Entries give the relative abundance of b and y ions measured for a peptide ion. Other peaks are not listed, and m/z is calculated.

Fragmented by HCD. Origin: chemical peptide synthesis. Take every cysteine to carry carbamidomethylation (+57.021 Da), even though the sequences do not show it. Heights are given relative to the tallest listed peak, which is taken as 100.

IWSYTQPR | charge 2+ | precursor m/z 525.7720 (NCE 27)
(751.373,100.0) <y6>
(272.172,26.4) <y2>
(300.171,22.1) <b2>
(937.453,13.6) <y7>
(664.341,11.9) <y5>
(501.278,7.6) <y4>
(469.230,4.5) <y7(2+)>
(387.203,2.6) <b3>
(400.230,2.0) <y3>
(175.119,0.4) <y1>
(332.674,0.2) <y5(2+)>
(779.372,0.1) <b6>

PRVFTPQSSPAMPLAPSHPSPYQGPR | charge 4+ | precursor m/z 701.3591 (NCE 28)
(752.389,100.0) <y14(2+)>
(902.459,49.3) <y25(3+)>
(901.954,41.6) <y17(2+)>
(601.346,25.0) <b5>
(601.638,21.2) <y17(3+)>
(611.802,17.8) <y11(2+)>
(584.809,16.3) <b11(2+)>
(501.928,16.1) <y14(3+)>
(901.453,16.0) <y8>
(817.909,14.6) <y15(2+)>
(413.732,14.1) <b7(2+)>
(1000.521,12.5) <b9>
(647.320,12.3) <y12(2+)>
(457.248,10.4) <b8(2+)>
(457.252,10.4) <y4>
(853.428,8.8) <y16(2+)>
(1222.596,8.6) <y11>
(826.457,8.2) <b7>
(349.703,7.0) <b6(2+)>
(500.764,6.9) <b9(2+)>
(703.862,6.1) <y13(2+)>
(650.329,5.9) <b12(2+)>
(988.986,5.9) <y19(2+)>
(545.608,5.2) <y15(3+)>
(451.230,4.7) <y8(2+)>
(1168.611,4.2) <b11>
(717.368,3.7) <y6>
(500.298,3.7) <b4>
(913.489,3.5) <b8>
(945.470,3.4) <y18(2+)>
(1299.651,3.1) <b12>
(549.291,2.9) <b10(2+)>
(734.697,2.6) <y21(3+)>
(630.649,2.5) <y18(3+)>
(519.759,2.3) <y9(2+)>
(1293.633,1.6) <y12>
(301.176,1.4) <b5(2+)>
(1503.770,1.4) <y14>
(804.400,1.2) <y7>
(1038.512,1.2) <y9>
(329.193,1.0) <y3>
(254.161,1.0) <b2>
(353.230,0.8) <b3>
(1125.544,0.7) <y10>
(696.023,0.6) <b20(3+)>
(698.856,0.6) <b13(2+)>
(1053.015,0.4) <y20(2+)>
(175.119,0.4) <y1>
(839.443,0.4) <b16(2+)>
(698.398,0.4) <b6>
(844.422,0.4) <b24(3+)>
(402.704,0.3) <y7(2+)>

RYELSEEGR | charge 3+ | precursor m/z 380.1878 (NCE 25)
(449.214,100.0) <b3>
(562.298,72.5) <b4>
(361.183,72.3) <y3>
(490.226,65.7) <y4>
(577.258,61.5) <y5>
(175.119,45.8) <y1>
(232.140,42.7) <y2>
(320.172,18.8) <b2>
(649.330,16.5) <b5>

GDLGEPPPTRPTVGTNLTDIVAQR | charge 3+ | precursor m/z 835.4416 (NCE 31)
(1017.061,100.0) <y19(2+)>
(968.534,30.2) <y18(2+)>
(920.008,22.0) <y17(2+)>
(586.367,13.4) <y5>
(802.442,9.6) <y7>
(701.394,6.4) <y6>
(472.204,5.8) <b5>
(1110.093,5.3) <y21(2+)>
(343.161,4.0) <b4>
(175.119,3.7) <y1>
(473.283,3.4) <y4>
(286.140,2.9) <b3>
(374.215,2.9) <y3>
(1484.807,2.3) <y14>
(915.526,2.2) <y8>
(1187.638,1.9) <y11>
(1081.582,1.6) <y20(2+)>
(1029.569,1.3) <y9>
(1101.574,1.1) <b22(2+)>
(303.178,1.0) <y2>
(871.481,1.0) <y16(2+)>
(820.958,0.6) <y15(2+)>
(1130.616,0.6) <y10>
(569.257,0.5) <b6>
(666.309,0.5) <b7>
(173.056,0.5) <b2>

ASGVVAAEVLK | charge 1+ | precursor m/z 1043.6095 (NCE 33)
(315.166,100.0) <b4>
(685.352,95.7) <b8>
(414.235,86.9) <b5>
(485.272,71.7) <b6>
(556.309,53.9) <b7>
(559.345,50.4) <y5>
(630.382,48.5) <y6>
(488.308,45.7) <y4>
(260.197,36.0) <y2>
(359.265,34.6) <y3>
(784.420,30.7) <b9>
(729.451,22.1) <y7>
(147.113,19.6) <y1>
(216.098,10.9) <b3>
(885.540,6.4) <y9>
(897.504,5.1) <b10>
(828.519,3.4) <y8>
(159.076,3.1) <b2>

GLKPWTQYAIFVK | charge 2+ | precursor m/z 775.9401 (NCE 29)
(1252.672,100.0) <y10>
(690.887,21.2) <y11(2+)>
(626.840,17.5) <y10(2+)>
(969.540,12.8) <y8>
(393.250,10.6) <y3>
(1155.620,7.5) <y9>
(147.113,6.6) <y1>
(246.181,6.1) <y2>
(1158.631,5.8) <b10>
(740.434,5.4) <y6>
(868.493,5.3) <y7>
(577.371,4.5) <y5>
(1305.699,4.3) <b11>
(1045.547,3.9) <b9>
(396.261,3.4) <b4>
(506.334,3.2) <y4>
(299.208,2.7) <b3>
(523.277,2.0) <b9(2+)>
(1404.767,1.6) <b12>
(974.509,0.9) <b8>
(582.340,0.8) <b5>
(811.446,0.8) <b7>
(683.388,0.8) <b6>
(171.113,0.7) <b2>

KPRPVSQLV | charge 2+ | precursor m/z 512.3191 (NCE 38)
(793.468,100.0) <b7>
(895.536,34.3) <y8>
(397.238,28.8) <b7(2+)>
(231.170,21.7) <y2>
(118.086,17.2) <y1>
(578.377,12.0) <b5>
(906.552,11.9) <b8>
(333.208,11.6) <b6(2+)>
(382.256,9.1) <b3>
(453.780,6.1) <b8(2+)>
(289.692,3.5) <b5(2+)>
(798.483,3.4) <y7>

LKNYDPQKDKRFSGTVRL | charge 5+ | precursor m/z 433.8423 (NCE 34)
(532.322,100.0) <y9(2+)>
(132.102,90.1) <y1>
(511.295,55.8) <y13(3+)>
(653.883,47.0) <y11(2+)>
(589.836,35.4) <y10(2+)>
(717.912,29.2) <y12(2+)>
(387.271,21.4) <y3>
(288.203,17.9) <y2>
(468.275,13.5) <y8(2+)>
(242.186,13.4) <b2>
(356.229,11.0) <b3>
(545.341,10.3) <y5>
(519.293,9.6) <b4>
(779.441,9.3) <y7>
(766.439,7.6) <y13(2+)>
(317.663,5.0) <b5(2+)>
(355.217,5.0) <y9(3+)>